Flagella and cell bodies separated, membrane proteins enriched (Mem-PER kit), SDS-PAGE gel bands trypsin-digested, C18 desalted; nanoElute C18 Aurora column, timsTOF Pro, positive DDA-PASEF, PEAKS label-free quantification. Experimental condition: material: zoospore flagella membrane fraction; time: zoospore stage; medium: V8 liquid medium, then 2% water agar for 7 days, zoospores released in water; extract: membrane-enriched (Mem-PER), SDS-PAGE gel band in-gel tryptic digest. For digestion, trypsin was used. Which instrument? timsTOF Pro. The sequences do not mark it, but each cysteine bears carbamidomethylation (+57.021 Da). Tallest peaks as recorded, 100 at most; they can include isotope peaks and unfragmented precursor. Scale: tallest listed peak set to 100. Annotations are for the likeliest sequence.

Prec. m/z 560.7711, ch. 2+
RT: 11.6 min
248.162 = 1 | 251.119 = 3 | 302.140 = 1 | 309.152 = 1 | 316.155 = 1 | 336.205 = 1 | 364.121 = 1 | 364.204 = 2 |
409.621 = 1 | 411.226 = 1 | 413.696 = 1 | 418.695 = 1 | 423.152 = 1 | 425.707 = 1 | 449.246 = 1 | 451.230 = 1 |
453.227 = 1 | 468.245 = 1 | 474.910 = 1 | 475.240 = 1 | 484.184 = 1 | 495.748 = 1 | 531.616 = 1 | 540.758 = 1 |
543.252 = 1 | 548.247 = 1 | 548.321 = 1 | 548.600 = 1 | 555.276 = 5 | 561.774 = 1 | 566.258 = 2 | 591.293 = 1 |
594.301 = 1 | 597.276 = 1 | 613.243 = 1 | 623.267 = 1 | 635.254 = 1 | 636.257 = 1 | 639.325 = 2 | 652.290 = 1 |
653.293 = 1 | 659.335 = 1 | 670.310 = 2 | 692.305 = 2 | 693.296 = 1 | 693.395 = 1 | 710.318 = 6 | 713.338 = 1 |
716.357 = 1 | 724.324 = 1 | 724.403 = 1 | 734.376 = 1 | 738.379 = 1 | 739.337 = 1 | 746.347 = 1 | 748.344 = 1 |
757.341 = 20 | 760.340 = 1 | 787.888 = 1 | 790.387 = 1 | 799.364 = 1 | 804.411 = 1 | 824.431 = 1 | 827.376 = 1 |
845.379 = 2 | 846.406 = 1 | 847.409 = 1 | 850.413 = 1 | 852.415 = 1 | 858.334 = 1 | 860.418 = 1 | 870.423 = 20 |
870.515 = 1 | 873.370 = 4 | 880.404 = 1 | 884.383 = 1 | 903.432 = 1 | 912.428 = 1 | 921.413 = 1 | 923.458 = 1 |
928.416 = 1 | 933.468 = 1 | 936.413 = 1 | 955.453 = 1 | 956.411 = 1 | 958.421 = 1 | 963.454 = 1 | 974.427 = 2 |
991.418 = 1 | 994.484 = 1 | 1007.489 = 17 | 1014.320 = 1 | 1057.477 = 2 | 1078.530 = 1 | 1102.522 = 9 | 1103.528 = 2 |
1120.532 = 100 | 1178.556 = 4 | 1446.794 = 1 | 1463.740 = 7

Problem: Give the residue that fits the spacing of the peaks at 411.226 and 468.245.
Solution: A gap of 57.019 fits glycine (G), residue mass 57.021.

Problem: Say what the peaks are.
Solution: 248.162 [y2] | 411.226 [y3] | 468.245 [y4] | 555.276 [y5] | 670.310 [y6] | 757.341 [y7] | 870.423 [y8] | 1007.489 [y9] | 251.119 [b2] | 364.204 [b3] | 451.230 [b4] | 566.258 [b5] | 653.293 [b6] | 710.318 [b7] | 873.370 [b8] | 974.427 [b9] | 652.290 [y6-H2O] | 739.337 [y7-H2O] | 852.415 [y8-H2O] | 548.247 [b5-H2O] | 692.305 [b7-H2O] | 956.411 [b9-H2O] | 336.205 [a3] | 845.379 [a8] | 1120.532 [p] | 316.155 [int LSD] | 423.152 [int DSGY]

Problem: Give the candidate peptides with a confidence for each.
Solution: [Acetyl]-AHLSDSGYTK 0.99

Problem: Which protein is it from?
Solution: Aquaporin (L914_13195, W2MZX2), residues 2 to 11 (not unique: other genes encoding it, 3).

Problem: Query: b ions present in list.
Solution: b2, b3, b4, b5, b6, b7, b8 and b9.